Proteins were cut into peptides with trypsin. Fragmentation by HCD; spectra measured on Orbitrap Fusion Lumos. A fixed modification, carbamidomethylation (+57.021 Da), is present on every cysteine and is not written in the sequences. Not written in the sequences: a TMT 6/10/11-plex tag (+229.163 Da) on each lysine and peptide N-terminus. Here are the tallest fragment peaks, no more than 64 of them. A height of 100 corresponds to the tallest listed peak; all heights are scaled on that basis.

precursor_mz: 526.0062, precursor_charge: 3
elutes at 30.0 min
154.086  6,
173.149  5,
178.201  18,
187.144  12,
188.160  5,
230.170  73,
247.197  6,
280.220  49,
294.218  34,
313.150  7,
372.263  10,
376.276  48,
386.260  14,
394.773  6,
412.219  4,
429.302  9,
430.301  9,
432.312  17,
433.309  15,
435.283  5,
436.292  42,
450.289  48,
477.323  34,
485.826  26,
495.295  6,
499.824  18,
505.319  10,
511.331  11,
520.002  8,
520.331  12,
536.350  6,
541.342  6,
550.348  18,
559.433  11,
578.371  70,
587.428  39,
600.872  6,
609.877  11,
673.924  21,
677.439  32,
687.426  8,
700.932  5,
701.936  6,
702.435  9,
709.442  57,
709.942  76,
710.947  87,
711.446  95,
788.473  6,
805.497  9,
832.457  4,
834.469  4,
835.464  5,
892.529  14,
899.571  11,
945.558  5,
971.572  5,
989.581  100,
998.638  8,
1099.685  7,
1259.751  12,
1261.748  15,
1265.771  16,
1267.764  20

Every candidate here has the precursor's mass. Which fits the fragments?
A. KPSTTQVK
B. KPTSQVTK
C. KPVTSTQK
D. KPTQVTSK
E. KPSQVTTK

Candidate E. Matching b and y ions: 9 for A, 10 for B, 7 for C, 7 for D and 18 for E.

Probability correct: 99%
Fragment assignments:
tag ion	230.170
b1²⁺	294.218
int PSQ	313.150
y1	376.276
b3²⁺	386.260
int PSQV	412.219
b4²⁺	450.289
y2	477.323
y7²⁺	495.295
b5²⁺	499.824
precursor-H2O³⁺	520.002
precursor-NH3³⁺	520.331
b6-H2O²⁺	541.342
b6²⁺	550.348
a1	559.433
y3	578.371
b1	587.428
b7²⁺	600.872
y4	677.439
y5-NH3	788.473
y5	805.497
y6	892.529
b4	899.571
y7-H2O	971.572
y7	989.581
b5	998.638
b6	1099.685